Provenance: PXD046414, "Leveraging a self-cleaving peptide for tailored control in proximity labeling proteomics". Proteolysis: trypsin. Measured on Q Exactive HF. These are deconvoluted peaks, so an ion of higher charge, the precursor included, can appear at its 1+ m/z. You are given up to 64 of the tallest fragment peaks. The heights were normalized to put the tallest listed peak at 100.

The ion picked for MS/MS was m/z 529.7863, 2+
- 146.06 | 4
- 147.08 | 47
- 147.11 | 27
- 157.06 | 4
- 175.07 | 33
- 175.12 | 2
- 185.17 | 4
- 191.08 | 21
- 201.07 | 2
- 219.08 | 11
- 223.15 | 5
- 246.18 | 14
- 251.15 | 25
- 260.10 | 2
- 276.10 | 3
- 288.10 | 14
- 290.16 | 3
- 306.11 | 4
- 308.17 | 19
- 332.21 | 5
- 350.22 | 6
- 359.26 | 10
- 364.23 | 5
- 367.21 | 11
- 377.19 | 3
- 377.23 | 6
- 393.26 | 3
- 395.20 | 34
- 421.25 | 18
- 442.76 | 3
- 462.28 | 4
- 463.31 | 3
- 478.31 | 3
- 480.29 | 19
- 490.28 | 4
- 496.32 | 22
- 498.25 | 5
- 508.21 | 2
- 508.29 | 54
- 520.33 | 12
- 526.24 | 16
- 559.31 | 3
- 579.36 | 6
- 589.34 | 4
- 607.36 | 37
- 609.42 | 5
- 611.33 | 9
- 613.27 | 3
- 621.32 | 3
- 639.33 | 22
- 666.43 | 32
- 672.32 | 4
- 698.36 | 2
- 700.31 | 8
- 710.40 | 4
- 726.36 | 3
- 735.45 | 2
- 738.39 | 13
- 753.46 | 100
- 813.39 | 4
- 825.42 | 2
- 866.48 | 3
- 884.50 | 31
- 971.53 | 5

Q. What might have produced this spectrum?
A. {"SSMSGLHLVK": 0.99}

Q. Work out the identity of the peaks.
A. 753.46: y7, 147.08: a2, 395.20: internal SGLH, 175.07: b2, 666.43: y6, 884.50: y8, 147.11: y1, 251.15: internal LH, 496.32: y4, 191.08: internal SM-CO, 308.17: internal GLH, 421.25: internal GLHL, 246.18: y2, 288.10: b3-H2O, 219.08: internal SM, 359.26: y3, 700.31: b7, 350.22: internal HLV, 377.23: y7++, 364.23: internal LHL, 223.15: internal LH-CO, 971.53: y9, 306.11: b3, 672.32: a7, 157.06: b2-H2O, 813.39: b8, 442.76: y8++, 478.31: y4-H2O, 276.10: internal MSG, 201.07: internal SM-H2O, 735.45: y7-H2O